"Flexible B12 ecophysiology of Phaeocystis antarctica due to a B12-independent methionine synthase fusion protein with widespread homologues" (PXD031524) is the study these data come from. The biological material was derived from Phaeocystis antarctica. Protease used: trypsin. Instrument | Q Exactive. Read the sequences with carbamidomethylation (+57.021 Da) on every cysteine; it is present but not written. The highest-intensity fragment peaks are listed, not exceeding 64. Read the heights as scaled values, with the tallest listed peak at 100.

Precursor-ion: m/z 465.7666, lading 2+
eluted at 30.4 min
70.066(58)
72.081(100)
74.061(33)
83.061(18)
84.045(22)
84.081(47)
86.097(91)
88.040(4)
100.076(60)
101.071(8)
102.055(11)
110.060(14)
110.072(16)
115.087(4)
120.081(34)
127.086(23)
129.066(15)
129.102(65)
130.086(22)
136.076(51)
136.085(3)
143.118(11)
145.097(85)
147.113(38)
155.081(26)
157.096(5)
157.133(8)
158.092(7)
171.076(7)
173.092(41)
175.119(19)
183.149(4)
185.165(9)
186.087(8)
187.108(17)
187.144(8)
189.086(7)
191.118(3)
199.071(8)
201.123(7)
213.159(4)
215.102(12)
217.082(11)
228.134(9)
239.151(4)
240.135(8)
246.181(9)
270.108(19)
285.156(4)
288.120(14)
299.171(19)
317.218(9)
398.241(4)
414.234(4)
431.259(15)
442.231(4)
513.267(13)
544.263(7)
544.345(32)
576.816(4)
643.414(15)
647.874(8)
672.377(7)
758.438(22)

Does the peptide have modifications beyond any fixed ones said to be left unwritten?
No, there is none to report.

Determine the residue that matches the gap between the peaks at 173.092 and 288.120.
The residue mass of aspartate (D) is 115.027, which matches the gap of 115.028.

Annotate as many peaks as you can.
147.113 [y(1)]; 246.181 [y(2)]; 317.218 [y(3)]; 431.259 [y(4)]; 544.345 [y(5)]; 643.414 [y(6)]; 758.438 [y(7)]; 173.092 [b(2)]; 288.120 [b(3)]; 129.102 [y(1)-H2O]; 130.086 [y(1)-NH3]; 414.234 [y(4)-NH3]; 155.081 [b(2)-H2O]; 270.108 [b(3)-H2O]; 145.097 [a(2)]; 158.092 [int(NA-CO)]; 185.165 [int(VI-CO)]; 186.087 [int(NA)]; 187.108 [int(DV-CO)]; 189.086 [int(TD-CO)]; 199.071 [int(TD-H2O)]; 213.159 [int(VI)]; 215.102 [int(DV)]; 217.082 [int(TD)]; 228.134 [int(IN)]; 285.156 [int(NAV)]; 299.171 [int(INA)]; 398.241 [int(VINA)]; 442.231 [int(DVIN)]; 72.081 [imm V]; 74.061 [imm T]; 84.081 [imm K-NH3]; 86.097 [imm L/I]; 88.040 [imm D]

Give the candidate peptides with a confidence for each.
ATDVINAVK (confidence 99%)

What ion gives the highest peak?
You are looking at imm V at m/z 72.081, which corresponds to the immonium ion of valine.

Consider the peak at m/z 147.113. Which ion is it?
The annotation at m/z 147.113 is y(1), which stands for the last residue (K), charge 1+.